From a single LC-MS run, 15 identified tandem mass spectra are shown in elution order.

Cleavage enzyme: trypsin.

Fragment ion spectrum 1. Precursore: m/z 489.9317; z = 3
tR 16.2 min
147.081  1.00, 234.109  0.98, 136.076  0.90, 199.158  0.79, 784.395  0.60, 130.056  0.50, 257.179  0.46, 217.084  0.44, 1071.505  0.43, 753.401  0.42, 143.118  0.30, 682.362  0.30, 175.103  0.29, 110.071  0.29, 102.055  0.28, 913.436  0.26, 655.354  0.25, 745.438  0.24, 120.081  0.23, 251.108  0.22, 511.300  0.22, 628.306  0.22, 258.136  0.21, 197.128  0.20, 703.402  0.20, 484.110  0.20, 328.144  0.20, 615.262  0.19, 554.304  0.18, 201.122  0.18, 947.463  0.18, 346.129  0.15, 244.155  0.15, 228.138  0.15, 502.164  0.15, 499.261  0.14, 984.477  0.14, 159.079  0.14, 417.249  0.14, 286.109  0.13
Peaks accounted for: y4 (499.261), y5 (628.306), y7 (784.395), y8 (913.436), y9 (984.477), y10 (1071.505), Imm-E (102.055), Imm-H (110.071)
Candidates, best first:
- LIGLSAEGVESHQK	good, 90%
Elemental formula: C63H106N18O22
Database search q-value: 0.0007
Measured neutral mass: 1466.773 Da
Order taken from the database: L1-L4, G8-V9, S11-K14
Apparently also in the isolation window: QLYDYETHLER (3+), giving y3 (417.249), y4 (554.304), y5 (655.354), y7 (947.463)

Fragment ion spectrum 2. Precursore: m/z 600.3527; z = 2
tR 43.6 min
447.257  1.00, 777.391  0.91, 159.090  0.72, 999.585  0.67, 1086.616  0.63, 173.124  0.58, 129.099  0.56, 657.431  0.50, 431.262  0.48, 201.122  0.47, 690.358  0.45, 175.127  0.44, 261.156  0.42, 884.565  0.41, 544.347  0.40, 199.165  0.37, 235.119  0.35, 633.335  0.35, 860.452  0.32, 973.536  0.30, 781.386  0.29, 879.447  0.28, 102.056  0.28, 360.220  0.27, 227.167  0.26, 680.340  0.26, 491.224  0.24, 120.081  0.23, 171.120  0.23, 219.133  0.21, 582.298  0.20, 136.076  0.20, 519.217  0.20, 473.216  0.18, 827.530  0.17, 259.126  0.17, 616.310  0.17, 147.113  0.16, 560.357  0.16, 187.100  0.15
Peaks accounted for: y1 (147.113), y3 (261.156), y4 (360.220), y5 (431.262), y6 (544.347), y7 (657.431), y9 (827.530), y10 (884.565), y11 (999.585), y12 (1086.616), b2 (201.122)
Candidates, best first:
- LSDGGLLIAVGGK	firm, 99%
Elemental formula: C53H94N14O17
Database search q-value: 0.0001
Measured neutral mass: 1198.691 Da
Order taken from the database: G5-L6

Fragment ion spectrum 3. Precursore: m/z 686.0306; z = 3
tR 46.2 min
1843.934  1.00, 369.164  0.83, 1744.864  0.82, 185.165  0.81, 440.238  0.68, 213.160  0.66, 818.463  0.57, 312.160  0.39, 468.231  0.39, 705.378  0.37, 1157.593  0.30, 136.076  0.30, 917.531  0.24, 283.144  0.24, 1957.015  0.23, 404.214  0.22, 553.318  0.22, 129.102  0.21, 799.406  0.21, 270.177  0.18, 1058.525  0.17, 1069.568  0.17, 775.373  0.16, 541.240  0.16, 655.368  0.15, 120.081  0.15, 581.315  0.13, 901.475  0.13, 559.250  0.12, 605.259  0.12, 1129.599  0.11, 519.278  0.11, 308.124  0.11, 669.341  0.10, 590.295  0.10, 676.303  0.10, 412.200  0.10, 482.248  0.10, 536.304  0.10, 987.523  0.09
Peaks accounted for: y4 (404.214), y5 (590.295), y8 (901.475), y10 (1069.568), y14^2+ (799.406), y15 (1744.864), y16 (1843.934), y17 (1957.015), b2 (213.160), b8 (987.523), y1-18 (129.102), y6-18 (669.341), a2 (185.165), int PWGA (412.200), int PWGAE (541.240), Imm-F (120.081)
Candidates, best first:
- VLVFQERDPATLPWGAEK	good, 90%
Elemental formula: C95H146N24O27
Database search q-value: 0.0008
Measured neutral mass: 2055.070 Da
Order taken from the database: Q5-D8, P9-A10, T11-P13, G15-K18

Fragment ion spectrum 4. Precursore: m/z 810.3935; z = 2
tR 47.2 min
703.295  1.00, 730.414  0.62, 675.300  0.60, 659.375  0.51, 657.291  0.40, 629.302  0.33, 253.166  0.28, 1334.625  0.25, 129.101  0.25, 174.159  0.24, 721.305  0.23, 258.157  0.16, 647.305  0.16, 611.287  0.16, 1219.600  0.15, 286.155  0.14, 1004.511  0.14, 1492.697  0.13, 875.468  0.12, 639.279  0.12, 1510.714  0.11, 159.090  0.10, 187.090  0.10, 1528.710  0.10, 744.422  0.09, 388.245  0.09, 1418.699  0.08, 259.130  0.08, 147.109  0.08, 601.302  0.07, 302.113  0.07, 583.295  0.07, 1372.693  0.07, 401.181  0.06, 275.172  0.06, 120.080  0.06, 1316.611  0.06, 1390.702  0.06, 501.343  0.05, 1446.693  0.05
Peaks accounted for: y2 (275.172), y4 (501.343), y6 (744.422), y7 (875.468), y8 (1004.511), y10 (1219.600), y11 (1334.625), b2 (286.155), b3 (401.181), y1-18 (129.101), y10-18^2+ (601.302), y11-18 (1316.611), a2 (258.157), Imm-W (159.090)
Candidates, best first:
- VWDSQEMDQLLQK	firm, 99%
Elemental formula: C70H110N18O24S
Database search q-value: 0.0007
Measured neutral mass: 1618.772 Da
Order taken from the database: V1-W2, S4-Q5, D8-Q9, Q12-K13

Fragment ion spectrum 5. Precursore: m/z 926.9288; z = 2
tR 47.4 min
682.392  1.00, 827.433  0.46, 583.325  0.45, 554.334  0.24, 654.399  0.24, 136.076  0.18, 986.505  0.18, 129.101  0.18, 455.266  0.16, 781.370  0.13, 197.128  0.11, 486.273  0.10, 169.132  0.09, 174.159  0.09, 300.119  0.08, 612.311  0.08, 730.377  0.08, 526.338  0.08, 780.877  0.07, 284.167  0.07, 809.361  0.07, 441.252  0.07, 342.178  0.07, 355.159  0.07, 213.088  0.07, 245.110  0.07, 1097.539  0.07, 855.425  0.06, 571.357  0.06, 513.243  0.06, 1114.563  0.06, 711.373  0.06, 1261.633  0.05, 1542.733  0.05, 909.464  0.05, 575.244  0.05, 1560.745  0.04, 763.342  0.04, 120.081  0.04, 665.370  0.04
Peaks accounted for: y4 (513.243), y5 (612.311), y6 (711.373), y9 (986.505), y10 (1114.563), y11 (1261.633), y14 (1560.745), y14^2+ (780.877), y1-18 (129.101), y10-17 (1097.539), y14-18 (1542.733), Imm-F (120.081), Imm-Y (136.076)
Candidates, best first:
- (ac)-SYPDSFQGFAVVNDHK	firm, 99%
Elemental formula: C84H117N21O27
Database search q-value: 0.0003
Measured neutral mass: 1851.843 Da
Order taken from the database: S1-Y2, P3-S5, G8-A10, N13-K16

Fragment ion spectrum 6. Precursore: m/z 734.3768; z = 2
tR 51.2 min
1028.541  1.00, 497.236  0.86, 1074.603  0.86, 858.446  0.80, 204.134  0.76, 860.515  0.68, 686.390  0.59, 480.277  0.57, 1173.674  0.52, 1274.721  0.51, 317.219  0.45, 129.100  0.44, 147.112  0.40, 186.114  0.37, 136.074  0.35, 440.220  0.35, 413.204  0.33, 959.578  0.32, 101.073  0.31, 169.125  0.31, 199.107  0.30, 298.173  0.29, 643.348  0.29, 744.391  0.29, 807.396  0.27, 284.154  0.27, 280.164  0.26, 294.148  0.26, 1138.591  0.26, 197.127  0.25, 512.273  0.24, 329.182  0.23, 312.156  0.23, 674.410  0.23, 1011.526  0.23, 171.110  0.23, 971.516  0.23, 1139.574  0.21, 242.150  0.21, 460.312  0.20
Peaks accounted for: y1 (147.112), y2 (204.134), y3 (317.219), y4 (480.277), y5 (643.348), y6 (744.391), y7 (858.446), y8 (971.516), y9 (1028.541), b3 (312.156), b4 (440.220), b5 (497.236), y9-17 (1011.526), y10-18 (1138.591), y10-17 (1139.574), b3-18 (294.148), b8-18 (807.396), int IQ (242.150), int SIQ (329.182), Imm-Y (136.074)
Candidates, best first:
- (pyro)-QSIQGLNTYYLGK	firm, 99%
Elemental formula: C67H102N16O21
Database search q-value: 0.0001
Measured neutral mass: 1466.739 Da
Order taken from the database: Q1-I3

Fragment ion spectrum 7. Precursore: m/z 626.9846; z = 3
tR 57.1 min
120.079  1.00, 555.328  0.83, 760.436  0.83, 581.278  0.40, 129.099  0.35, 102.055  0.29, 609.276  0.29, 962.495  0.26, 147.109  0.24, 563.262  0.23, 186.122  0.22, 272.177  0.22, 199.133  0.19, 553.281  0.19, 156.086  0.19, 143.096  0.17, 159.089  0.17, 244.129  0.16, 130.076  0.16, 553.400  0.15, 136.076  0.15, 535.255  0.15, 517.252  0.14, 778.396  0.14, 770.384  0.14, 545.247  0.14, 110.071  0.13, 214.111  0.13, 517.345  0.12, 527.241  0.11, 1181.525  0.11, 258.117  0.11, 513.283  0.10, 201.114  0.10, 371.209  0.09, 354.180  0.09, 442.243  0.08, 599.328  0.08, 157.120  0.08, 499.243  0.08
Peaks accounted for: y6 (760.436), y8 (962.495), b3 (371.209), b4 (442.243), b5 (513.283), b7 (770.384), a2 (272.177), int PQQ (354.180), Imm-E (102.055), Imm-F (120.079)
Candidates, best first:
- WIAAAQEFSDPQQFLK	good, 90%
Elemental formula: C88H127N21O25
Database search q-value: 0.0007
Measured neutral mass: 1877.932 Da
Order taken from the database: W1-A3, Q6-E7, S9-D10, P11-K16

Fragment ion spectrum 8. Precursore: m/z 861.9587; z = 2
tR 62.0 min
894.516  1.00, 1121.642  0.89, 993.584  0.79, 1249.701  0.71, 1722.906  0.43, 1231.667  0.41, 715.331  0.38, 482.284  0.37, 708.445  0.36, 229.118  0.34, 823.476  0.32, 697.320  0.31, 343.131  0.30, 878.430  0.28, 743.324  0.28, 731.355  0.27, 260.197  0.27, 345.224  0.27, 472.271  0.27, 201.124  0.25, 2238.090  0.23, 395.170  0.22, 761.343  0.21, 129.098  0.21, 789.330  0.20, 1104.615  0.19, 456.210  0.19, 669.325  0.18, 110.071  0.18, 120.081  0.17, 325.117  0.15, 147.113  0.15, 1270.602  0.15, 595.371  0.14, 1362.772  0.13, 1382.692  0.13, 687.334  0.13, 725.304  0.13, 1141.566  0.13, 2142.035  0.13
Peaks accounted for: y3 (345.224), y4 (482.284), y5 (595.371), y6 (708.445), y7 (823.476), y8 (894.516), y9 (993.584), y10 (1121.642), y11 (1249.701), y12 (1362.772), y10-17 (1104.615), b5-18 (456.210), p (1722.906), int SL (201.124), int DL (229.118), Imm-H (110.071)
Candidates, best first:
- DGTSLQQVADLIHGLR	firm, 99%
Elemental formula: C73H123N23O25
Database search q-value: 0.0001
Measured neutral mass: 1721.903 Da
Order taken from the database: D1-S4, G14-R16

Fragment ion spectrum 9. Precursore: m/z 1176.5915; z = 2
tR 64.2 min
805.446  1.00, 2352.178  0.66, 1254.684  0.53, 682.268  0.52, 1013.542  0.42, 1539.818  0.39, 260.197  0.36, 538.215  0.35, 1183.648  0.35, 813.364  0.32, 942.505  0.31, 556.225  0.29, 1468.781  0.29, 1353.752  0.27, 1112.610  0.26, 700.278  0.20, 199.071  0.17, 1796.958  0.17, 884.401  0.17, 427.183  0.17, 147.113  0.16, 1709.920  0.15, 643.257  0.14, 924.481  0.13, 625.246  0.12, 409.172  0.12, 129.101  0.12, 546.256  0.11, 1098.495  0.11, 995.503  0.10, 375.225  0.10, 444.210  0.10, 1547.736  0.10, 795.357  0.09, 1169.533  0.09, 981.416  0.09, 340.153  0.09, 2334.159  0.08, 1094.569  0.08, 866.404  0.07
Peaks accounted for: y1 (147.113), y2 (260.197), y3 (375.225), y7 (805.446), y8 (942.505), y9 (1013.542), y10 (1112.610), y11 (1183.648), y12 (1254.684), y13 (1353.752), y14 (1468.781), y15 (1539.818), y17 (1709.920), y18 (1796.958), b3 (340.153), b4 (427.183), b5 (556.225), b6 (643.257), b7 (700.278), b8 (813.364), b9 (884.401), b11 (1098.495), b12 (1169.533), b16 (1547.736), y1-18 (129.101), b4-18 (409.172), b5-18 (538.215), b6-18 (625.246), b7-18 (682.268), b8-18 (795.357), b10-18 (981.416), p (2352.178), int PSFVD (546.256)
Candidates, best first:
- (pyro)-QIDSESGLADVAAVAHPSFVDIK	firm, 99%
Elemental formula: C104H162N26O36
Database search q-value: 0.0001
Measured neutral mass: 2351.168 Da
Order taken from the database: Q1-D3, P17-V20

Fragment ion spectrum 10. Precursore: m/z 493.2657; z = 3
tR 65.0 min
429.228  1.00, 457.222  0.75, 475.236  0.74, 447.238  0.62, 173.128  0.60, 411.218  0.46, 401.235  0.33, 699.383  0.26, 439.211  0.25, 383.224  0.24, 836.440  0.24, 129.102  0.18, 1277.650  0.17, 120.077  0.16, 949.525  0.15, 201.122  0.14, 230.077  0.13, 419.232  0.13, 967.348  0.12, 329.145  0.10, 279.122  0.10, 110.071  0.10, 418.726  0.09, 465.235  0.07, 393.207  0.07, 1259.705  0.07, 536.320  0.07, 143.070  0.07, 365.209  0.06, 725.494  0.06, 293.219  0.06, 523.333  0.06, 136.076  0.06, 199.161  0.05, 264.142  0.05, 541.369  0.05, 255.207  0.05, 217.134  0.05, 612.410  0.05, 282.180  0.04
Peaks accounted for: y4 (536.320), y5 (699.383), y6 (836.440), y6^2+ (418.726), y7 (949.525), y10 (1277.650), b2 (201.122), a2 (173.128), int NDV (329.145), Imm-H (110.071), Imm-Y (136.076)
Candidates, best first:
- SINDVLHYFITR	good, 90%
Elemental formula: C68H104N18O19
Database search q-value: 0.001
Measured neutral mass: 1476.775 Da
Order taken from the database: S1-I2, N3-V5, F9-R12

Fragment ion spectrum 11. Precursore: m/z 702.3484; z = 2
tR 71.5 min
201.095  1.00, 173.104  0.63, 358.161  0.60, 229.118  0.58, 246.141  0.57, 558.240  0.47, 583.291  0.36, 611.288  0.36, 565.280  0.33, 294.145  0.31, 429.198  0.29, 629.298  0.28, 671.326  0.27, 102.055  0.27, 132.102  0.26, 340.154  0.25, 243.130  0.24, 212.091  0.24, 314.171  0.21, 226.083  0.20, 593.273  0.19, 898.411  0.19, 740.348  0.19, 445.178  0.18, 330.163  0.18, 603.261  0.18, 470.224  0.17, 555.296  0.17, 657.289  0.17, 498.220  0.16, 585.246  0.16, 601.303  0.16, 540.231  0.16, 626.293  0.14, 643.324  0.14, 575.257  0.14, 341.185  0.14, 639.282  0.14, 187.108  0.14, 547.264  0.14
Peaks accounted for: y1 (132.102), b3 (314.171), b4 (429.198), b5 (558.240), b6 (671.326), y2-17 (229.118), y3-17 (358.161), b5-18 (540.231), b7-18 (740.348), b9-18 (898.411), Imm-E (102.055)
Candidates, best first:
- AELDEISASLENL	firm, 99%
Elemental formula: C59H98N14O25
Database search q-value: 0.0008
Measured neutral mass: 1402.682 Da
Order taken from the database: A1-L3, S7-N12

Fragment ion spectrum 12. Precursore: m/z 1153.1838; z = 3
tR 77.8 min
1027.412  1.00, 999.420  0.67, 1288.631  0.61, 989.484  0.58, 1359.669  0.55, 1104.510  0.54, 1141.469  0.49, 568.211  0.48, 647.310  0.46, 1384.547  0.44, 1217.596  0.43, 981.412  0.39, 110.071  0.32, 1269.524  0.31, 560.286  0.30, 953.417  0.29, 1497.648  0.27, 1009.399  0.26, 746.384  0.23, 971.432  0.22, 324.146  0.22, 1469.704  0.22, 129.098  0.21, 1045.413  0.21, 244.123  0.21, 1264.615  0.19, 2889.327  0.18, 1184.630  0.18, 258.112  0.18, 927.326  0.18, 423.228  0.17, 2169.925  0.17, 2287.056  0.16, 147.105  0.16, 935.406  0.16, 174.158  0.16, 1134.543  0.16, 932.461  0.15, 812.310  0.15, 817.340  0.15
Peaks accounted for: y3 (423.228), y4 (560.286), y5 (647.310), y6 (746.384), y7 (932.461), y8 (989.484), y9 (1104.510), y10 (1217.596), y11 (1288.631), y12 (1359.669), b2 (324.146), b4 (568.211), b6 (812.310), b7 (927.326), b9 (1141.469), b10 (1269.524), b11 (1384.547), b12 (1497.648), b18 (2169.925), y13-18 (1469.704), Imm-H (110.071)
Candidates, best first:
- HWDEPM(ox)DTLQDLSEQEQAALDGWVSHFEK	firm, 99%
Elemental formula: C151H217N39O53S
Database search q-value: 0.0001
Measured neutral mass: 3456.530 Da
Order taken from the database: H1-W2, D3-E4, P5-M6, T8-L9, S13-Q17, F27-K29

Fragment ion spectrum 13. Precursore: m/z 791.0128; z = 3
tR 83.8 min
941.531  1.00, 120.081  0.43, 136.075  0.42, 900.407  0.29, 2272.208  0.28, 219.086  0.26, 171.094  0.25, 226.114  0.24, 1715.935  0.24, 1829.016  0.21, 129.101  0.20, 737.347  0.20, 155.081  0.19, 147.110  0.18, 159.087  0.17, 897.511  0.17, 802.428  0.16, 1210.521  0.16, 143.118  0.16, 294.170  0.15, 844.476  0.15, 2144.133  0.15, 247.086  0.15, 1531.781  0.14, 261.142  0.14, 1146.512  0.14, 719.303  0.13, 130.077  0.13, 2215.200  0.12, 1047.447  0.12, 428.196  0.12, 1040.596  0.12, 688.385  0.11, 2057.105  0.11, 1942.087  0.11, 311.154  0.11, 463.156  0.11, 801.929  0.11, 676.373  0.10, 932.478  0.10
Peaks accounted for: y1 (147.110), y6 (737.347), y7 (900.407), y8 (1047.447), y9 (1210.521), b4 (463.156), y9-64 (1146.512), Imm-F (120.081), Imm-Y (136.075)
Candidates, best first:
- DMTDVWSGGIVYM(ox)YFEEANK	good, 90%
Elemental formula: C106H151N23O35S2
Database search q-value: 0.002
Measured neutral mass: 2370.017 Da
Order taken from the database: D1-D4, V5-V11, F15-N19

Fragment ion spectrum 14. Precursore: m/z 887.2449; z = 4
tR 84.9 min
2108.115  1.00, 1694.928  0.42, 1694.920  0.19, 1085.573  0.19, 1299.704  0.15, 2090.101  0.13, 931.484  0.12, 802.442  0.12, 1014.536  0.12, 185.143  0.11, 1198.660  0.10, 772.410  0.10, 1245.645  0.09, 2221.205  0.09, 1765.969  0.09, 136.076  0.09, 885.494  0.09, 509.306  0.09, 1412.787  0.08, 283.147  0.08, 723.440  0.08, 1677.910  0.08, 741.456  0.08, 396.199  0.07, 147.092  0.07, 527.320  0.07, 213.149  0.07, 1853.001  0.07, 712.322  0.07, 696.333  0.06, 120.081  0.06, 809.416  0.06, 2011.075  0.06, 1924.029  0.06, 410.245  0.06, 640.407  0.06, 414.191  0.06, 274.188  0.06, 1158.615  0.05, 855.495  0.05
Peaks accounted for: y6 (772.410), y7 (885.494), y8 (1014.536), y9 (1085.573), y10 (1198.660), y11 (1299.704), y12 (1412.787), y15 (1694.920), y16 (1765.969), y17 (1853.001), y18 (1924.029), y19 (2011.075), y20 (2108.115), y21 (2221.205), b5 (527.320), b6 (640.407), b7 (741.456), y15-17 (1677.910), y20-18 (2090.101), b4-18 (410.245), b5-18 (509.306), b7-18 (723.440), Imm-F (120.081)
Candidates, best first:
- VLNTVLTPVTSSLLPSASAPGQLTLAEINNLFHK	firm, 99%
Elemental formula: C160H265N41O49
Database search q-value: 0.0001
Measured neutral mass: 3544.950 Da
Order taken from the database: V1-V5, P8-L13, P20-Q22, N29-K34

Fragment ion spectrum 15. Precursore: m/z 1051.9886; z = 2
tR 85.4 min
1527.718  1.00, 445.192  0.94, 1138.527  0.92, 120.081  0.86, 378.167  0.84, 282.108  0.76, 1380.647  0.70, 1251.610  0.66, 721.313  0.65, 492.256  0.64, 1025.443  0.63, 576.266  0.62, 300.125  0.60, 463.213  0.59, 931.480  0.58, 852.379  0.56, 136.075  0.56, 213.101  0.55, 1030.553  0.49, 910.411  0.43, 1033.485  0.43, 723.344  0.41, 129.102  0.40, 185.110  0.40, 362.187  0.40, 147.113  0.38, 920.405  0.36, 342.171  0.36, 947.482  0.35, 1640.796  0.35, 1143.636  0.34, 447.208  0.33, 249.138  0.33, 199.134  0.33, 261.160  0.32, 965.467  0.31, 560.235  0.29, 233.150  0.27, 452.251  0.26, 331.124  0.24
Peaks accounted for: y1 (147.113), y4 (452.251), y8 (910.411), y9 (1025.443), y10 (1138.527), y11 (1251.610), y12 (1380.647), y13 (1527.718), y14 (1640.796), b5 (576.266), b6 (723.344), b7 (852.379), b8 (965.467), y1-18 (129.102), b3-18 (282.108), int LF (261.160), Imm-F (120.081), Imm-Y (136.075)
Candidates, best first:
- DPSYLFEILDEEEASFAK	good, 90%
Elemental formula: C96H139N19O34
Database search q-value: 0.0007
Measured neutral mass: 2101.963 Da
Order taken from the database: D1-Y4, E11-A14, S15-A17